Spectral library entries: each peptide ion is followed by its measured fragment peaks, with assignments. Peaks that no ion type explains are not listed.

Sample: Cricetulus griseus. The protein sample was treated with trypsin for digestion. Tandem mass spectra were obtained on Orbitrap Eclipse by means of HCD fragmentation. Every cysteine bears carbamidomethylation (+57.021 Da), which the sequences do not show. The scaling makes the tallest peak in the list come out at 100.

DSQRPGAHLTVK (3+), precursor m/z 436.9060
147.112, 94% <y1>
175.072, 48% <a2>
226.119, 31% <internal PGA>
246.182, 27% <y2>
299.190, 22% <y5(2+)>
347.229, 31% <y3>
398.561, 82% <y11(3+)>
425.202, 90% <b8(2+)>
430.902, 41% <precursor-H2O(3+)>
460.314, 39% <y4>
481.742, 42% <b9(2+)>
489.798, 19% <y9(2+)>
523.260, 100% <b10-H2O(2+)>
532.267, 34% <b10(2+)>
545.310, 25% <y10-NH3(2+)>
553.826, 48% <y10(2+)>
597.342, 47% <y11(2+)>
712.333, 60% <b7>
Confidence: 99%

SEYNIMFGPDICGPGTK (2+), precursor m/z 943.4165
189.087, 7% <a2>
200.139, 7% <internal NI-CO>
217.081, 20% <b2>
228.134, 5% <internal NI>
250.119, 4% <internal YN-CO>
278.113, 25% <internal YN>
359.174, 4% <internal NIM>
380.143, 11% <b3>
391.197, 10% <internal YNI>
402.234, 10% <y4>
459.254, 19% <y5>
476.174, 5% <b4-H2O>
494.185, 31% <b4>
579.274, 12% <a5>
589.257, 6% <b5-H2O>
590.245, 10% <b5-NH3>
607.271, 24% <b5>
619.285, 23% <y6>
721.291, 4% <b6-NH3>
732.368, 13% <y7>
738.316, 6% <b6>
885.370, 5% <b7>
983.456, 3% <y10-H2O>
1001.468, 100% <y10>
1130.529, 4% <y11-H2O>
1148.536, 77% <y11>
1261.577, 3% <y12-H2O>
1279.575, 87% <y12>
1392.663, 13% <y13>
1506.703, 7% <y14>
Confidence: 99%

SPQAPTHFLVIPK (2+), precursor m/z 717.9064
157.097, 13% <a2>
185.093, 9% <b2>
226.156, 16% <y2-H2O>
244.165, 100% <y2>
313.152, 9% <b3>
384.186, 21% <b4>
490.259, 13% <b9(2+)>
979.508, 11% <b9>
1051.627, 31% <y9>
1078.567, 33% <b10>
1191.648, 35% <b11>
Confidence: 99%